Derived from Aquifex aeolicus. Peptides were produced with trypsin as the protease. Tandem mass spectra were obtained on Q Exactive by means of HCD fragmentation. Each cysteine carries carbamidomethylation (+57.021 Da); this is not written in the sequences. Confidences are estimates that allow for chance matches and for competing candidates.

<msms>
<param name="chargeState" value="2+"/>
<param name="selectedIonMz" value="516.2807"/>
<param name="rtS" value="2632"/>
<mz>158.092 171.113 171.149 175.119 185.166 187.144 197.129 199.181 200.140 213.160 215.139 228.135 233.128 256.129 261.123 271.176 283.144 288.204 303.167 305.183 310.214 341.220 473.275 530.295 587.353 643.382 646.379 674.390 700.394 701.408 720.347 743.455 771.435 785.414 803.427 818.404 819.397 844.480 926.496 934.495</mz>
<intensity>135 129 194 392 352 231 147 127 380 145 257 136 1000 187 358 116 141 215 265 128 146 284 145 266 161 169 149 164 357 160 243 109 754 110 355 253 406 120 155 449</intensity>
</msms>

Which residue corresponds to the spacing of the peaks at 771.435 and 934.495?
The peaks are 163.060 apart, matching tyrosine (Y) with residue mass 163.063.

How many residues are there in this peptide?
It has 11 residues.

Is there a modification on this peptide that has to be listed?
Modifications to report: none.

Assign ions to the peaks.
| m/z | ion |
|---|---|
| 305.18 | y3+ |
| 473.28 | y5+ |
| 530.30 | y6+ |
| 643.38 | y7+ |
| 700.39 | y8+ |
| 771.44 | y9+ |
| 934.50 | y10+ |
| 261.12 | b2+ |
| 228.14 | y5-H2O++ |
| 233.13 | a2+ |

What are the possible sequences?
PYAGLGPAASK
Conf.: high, 99%

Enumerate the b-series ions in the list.
b2.

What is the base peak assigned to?
Ion a2+ is the peak at m/z 233.128: the first 2 residues (PY), charge 1+, minus CO.

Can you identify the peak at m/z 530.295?
Identity of m/z 530.295: y6+ - the last 6 residues (GPAASK), charge 1+.

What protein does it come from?
Uncharacterized protein aq_1259 (aq_1259, O67300), residues 71 to 81.